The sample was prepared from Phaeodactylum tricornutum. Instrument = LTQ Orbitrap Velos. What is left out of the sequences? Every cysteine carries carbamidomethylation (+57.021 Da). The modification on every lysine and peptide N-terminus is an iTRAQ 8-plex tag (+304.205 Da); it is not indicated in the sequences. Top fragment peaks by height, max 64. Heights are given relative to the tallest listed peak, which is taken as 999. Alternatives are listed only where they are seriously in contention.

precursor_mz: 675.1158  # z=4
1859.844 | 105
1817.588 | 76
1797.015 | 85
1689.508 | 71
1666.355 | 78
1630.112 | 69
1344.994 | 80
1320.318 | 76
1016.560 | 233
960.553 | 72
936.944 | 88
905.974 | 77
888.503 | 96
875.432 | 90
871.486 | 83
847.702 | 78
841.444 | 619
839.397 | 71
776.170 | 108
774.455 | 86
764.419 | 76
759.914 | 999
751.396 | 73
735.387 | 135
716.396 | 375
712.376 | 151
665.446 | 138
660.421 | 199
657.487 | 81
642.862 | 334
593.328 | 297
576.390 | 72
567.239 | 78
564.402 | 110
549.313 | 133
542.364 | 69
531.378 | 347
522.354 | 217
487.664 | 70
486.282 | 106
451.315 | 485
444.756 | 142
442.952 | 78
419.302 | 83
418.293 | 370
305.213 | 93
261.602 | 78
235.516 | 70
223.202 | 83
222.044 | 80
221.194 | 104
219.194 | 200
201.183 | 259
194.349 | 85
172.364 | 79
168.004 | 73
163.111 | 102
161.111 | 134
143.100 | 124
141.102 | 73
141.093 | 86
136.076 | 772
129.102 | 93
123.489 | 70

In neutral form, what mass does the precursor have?
2696.434 Da, calculated as (m/z − 1.00728) × 4.

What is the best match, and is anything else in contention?
LLENNQYSFVVDRYSNK - 99%

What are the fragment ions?
451.315 y1 +K, 486.282 y5++, 593.328 y7++ +VD, 642.862 y8++ +V, 716.396 y9++ +F, 759.914 y10++ +S, 841.444 y11++ +Y, 418.293 b1 +L, 531.378 b2 +L, 660.421 b3 +E, 774.455 b4 +N, 888.503 b5 +N, 1016.560 b6 +Q, 751.396 y10-NH3++, 871.486 b5-NH3, 136.076 Imm-Y, 305.213 whole tag, 419.302 b1 isotope

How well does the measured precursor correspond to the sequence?
From the calculated m/z, 675.1169, an error of -1.6 ppm follows.

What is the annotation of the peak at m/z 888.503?
Assignment for m/z 888.503: b5, i.e. the first 5 residues (LLENN), charge 1+.